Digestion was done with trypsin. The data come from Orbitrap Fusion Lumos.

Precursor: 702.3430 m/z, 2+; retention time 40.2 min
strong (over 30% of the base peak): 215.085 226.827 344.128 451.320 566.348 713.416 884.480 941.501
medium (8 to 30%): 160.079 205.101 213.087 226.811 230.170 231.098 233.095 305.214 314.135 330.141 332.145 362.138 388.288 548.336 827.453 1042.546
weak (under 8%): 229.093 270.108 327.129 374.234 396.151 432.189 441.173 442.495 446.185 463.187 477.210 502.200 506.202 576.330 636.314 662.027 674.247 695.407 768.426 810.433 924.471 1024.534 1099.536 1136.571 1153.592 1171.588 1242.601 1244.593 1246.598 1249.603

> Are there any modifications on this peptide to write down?
Yes. What should be reported: a TMTpro tag on K10.

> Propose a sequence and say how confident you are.
MTETGGNFDK[TMTpro], probability 99%

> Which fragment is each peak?
451.320 = y1; 566.348 = y2; 713.416 = y3; 827.453 = y4; 884.480 = y5; 941.501 = y6; 1042.546 = y7; 1171.588 = y8; 233.095 = b2; 362.138 = b3; 463.187 = b4; 548.336 = y2-H2O; 695.407 = y3-H2O; 810.433 = y4-NH3; 924.471 = y6-NH3; 1024.534 = y7-H2O; 215.085 = b2-H2O; 344.128 = b3-H2O; 502.200 = b5-H2O; 674.247 = b7-NH3; 205.101 = a2; 213.087 = internal TE-H2O; 229.093 = internal GGN; 231.098 = internal TE; 314.135 = internal TET-H2O; 330.141 = internal TGGN; 332.145 = internal TET; 305.214 = tag ion